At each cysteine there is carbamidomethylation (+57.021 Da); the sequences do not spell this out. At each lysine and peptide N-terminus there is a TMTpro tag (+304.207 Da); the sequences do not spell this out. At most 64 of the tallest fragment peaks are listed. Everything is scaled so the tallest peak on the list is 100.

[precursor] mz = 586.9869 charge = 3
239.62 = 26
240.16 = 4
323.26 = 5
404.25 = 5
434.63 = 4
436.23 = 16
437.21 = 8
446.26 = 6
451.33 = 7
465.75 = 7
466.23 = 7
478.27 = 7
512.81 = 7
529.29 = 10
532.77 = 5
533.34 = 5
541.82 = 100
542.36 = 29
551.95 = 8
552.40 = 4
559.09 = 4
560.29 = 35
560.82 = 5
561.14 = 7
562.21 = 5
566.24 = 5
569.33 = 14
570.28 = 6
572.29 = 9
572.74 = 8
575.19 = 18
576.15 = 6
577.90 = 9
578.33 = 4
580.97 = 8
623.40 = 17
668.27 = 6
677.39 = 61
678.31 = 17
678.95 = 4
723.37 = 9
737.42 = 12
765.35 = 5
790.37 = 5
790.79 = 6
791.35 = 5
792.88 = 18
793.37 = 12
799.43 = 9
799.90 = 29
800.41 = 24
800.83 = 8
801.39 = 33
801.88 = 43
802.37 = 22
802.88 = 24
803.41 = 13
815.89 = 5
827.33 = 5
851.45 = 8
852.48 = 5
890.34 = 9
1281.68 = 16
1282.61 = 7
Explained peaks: 541.82 (y9^2) | 677.39 (b4) | 239.62 (y3^2) | 792.88 (b12^2) | 1281.68 (b10) | 723.37 (y5-17) | 580.97 (precursor-18^3) | 851.45 (y7-17) | 465.75 (b7-18^2) | 1282.61 (b10 iso1) | 478.27 (y3) | 446.26 (b6^2) | 790.37 (b5) | 404.25 (b1) | 852.48 (y7-17 iso1) | 434.63 (y7^2)
Putative peptide: VTGDLTGAFDFRR (0.99)
Modifications: only the fixed ones
Molecular formula: C72[13C]7H124N20[15N]2O23
Bond coverage: 6 of 12
Source protein: phospholipase C (KY5_5660, A0A291QGJ5)
Species: Streptomyces formicae
Measured neutral mass: 1757.939 Da

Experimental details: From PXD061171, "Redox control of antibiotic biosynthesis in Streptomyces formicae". Source species: Streptomyces formicae. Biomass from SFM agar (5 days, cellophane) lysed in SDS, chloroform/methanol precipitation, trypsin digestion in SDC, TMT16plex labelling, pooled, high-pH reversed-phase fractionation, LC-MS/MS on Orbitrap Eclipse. Sample details: material: whole-cell biomass; medium: SFM agar; time: 5 days growth. The protease used was trypsin. Acquisition details: instrument Orbitrap Eclipse, fragmentation CID. Fragment m/z values are accurate only to about 0.5.